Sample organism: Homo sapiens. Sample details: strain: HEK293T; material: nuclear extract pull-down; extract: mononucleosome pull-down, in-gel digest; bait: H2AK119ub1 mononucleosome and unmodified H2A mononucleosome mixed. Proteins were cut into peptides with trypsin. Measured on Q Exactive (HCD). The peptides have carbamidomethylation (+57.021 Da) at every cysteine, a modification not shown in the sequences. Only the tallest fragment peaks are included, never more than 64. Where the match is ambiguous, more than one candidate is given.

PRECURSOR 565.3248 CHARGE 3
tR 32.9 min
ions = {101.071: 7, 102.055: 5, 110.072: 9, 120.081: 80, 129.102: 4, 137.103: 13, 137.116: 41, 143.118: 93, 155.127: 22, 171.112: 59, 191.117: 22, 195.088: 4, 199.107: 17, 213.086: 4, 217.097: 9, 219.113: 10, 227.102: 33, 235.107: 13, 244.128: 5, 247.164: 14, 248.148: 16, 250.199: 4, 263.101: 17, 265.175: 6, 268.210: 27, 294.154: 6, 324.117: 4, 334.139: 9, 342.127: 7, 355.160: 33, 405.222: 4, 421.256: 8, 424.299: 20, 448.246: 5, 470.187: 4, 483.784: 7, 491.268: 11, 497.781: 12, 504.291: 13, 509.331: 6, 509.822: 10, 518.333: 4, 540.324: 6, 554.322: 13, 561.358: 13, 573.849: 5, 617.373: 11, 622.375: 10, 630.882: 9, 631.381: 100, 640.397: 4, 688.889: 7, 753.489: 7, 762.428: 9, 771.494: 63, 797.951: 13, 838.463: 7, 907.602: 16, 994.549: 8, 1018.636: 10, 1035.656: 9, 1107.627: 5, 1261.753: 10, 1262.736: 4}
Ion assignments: 155.13 (y1), 268.21 (y2), 424.30 (y4), 561.36 (y5), 771.49 (y7), 907.60 (y8), 1035.66 (y9), 518.33 (y9 2+), 1261.75 (y11), 631.38 (y11 2+), 688.89 (y12 2+), 762.43 (y13 2+), 797.95 (y14 2+), 171.11 (b2), 137.12 (y1-H2O), 250.20 (y2-H2O), 1018.64 (y9-NH3), 509.82 (y9-NH3 2+), 573.85 (y10-H2O 2+), 622.38 (y11-H2O 2+), 143.12 (a2), 191.12 (internal AF-CO), 195.09 (internal HG), 199.11 (internal PE-CO), 213.09 (internal DP), 219.11 (internal AF), 227.10 (internal PE), 235.11 (internal FD-CO), 263.10 (internal FD), 265.18 (internal QK[+8.0142]), 294.15 (internal HGV), 324.12 (internal DPE-H2O), 334.14 (internal AFD), 342.13 (internal DPE), 355.16 (internal PEQ), 405.22 (internal PLHG), 470.19 (internal DPEQ), 491.27 (internal PEQK[+8.0142]), 504.29 (internal PLHGV), 617.37 (internal PLHGVL), 101.07 (immonium Q), 102.06 (immonium E), 110.07 (immonium H), 120.08 (immonium F)
Possible identities:
  VAFDPEQK[+8.0142]PLHGVLK[+8.0142] | 99%
PTMs: a heavy SILAC label on K8 and a heavy SILAC label on K15
Chemical formula: C66[13C]12H124N16[15N]4O21
Calculated mass: 1692.9534 Da
Intensity explained: 84%
Protein match: Ribosomal RNA processing protein 1 homolog B (RRP1B, Q14684)
Residues: 713-727
Taxon: Homo sapiens
Order not fixed by the main ion series: P5-E6, P9-L10, G12-V13